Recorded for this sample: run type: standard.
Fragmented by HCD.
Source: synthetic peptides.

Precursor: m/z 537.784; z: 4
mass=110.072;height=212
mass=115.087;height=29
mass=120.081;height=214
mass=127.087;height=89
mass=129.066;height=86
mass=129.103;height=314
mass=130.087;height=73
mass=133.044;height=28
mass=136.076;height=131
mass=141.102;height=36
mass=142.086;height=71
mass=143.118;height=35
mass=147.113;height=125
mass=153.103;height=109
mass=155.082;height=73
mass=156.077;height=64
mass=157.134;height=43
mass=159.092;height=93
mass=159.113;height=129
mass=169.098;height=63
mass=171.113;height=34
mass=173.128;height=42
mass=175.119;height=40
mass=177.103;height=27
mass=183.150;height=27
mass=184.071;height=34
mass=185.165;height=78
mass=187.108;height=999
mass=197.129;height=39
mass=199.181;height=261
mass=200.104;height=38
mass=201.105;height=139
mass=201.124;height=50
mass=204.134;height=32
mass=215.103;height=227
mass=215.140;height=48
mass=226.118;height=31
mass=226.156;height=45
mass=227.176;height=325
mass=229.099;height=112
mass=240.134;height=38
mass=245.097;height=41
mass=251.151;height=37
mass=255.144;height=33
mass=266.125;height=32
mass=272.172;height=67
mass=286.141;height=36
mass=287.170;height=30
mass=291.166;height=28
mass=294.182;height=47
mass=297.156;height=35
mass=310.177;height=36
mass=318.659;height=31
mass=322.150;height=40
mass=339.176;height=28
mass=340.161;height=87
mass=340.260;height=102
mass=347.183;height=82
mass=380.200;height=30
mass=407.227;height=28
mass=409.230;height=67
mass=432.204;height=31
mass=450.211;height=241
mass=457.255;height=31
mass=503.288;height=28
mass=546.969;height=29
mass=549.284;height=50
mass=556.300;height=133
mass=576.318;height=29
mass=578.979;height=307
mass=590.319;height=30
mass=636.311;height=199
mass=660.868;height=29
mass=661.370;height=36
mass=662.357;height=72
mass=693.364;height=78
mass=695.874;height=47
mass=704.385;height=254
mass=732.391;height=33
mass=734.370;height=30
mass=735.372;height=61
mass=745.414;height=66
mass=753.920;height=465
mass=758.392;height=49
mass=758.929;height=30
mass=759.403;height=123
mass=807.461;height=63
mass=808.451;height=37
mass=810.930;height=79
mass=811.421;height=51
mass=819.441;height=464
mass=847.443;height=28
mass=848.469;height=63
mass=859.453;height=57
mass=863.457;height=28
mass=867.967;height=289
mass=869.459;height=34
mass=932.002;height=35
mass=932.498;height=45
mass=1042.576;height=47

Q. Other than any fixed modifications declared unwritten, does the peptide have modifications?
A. Negative.

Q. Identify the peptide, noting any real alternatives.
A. DVAGAPMVSSRTLGLHFHPR, confident

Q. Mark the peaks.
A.
110.072,H immonium
120.081,F immonium
129.066,AG internal
141.102,AP-CO internal
143.118,VA-CO internal
169.098,AP internal
171.113,VA internal
175.119,y1
187.108,a2
197.129,TL-H2O internal
200.104,AGA internal
201.105,PM-CO internal
215.103,b2
215.140,TL internal
226.118,GAP internal
229.099,PM internal
251.151,LH internal
255.144,y2-NH3
272.172,y2
286.141,b3
297.156,AGAP internal
347.183,y5^2+
409.230,y3
556.300,y4
578.979,y15^3+
660.868,y11^2+
661.370,y11^2+ iso1
693.364,y5
695.874,y12-NH3^2+
704.385,y12^2+
753.920,y13^2+
810.930,y14-NH3^2+
819.441,y14^2+
859.453,y15-NH3^2+
863.457,y7
867.967,y15^2+
932.002,y17^2+
932.498,y17^2+ iso1

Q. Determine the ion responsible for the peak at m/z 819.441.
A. The signal at m/z 819.441 corresponds to y14^2+, namely the last 14 residues (MVSSRTLGLHFHPR), charge 2+.

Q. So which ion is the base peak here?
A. m/z 187.108 corresponds to a2, i.e. the first 2 residues (DV), charge 1+, minus CO.

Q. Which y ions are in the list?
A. y1, y2, y3, y4, y5, y7, y11, y12, y13, y14, y15 and y17.

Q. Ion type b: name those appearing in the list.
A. b2 and b3.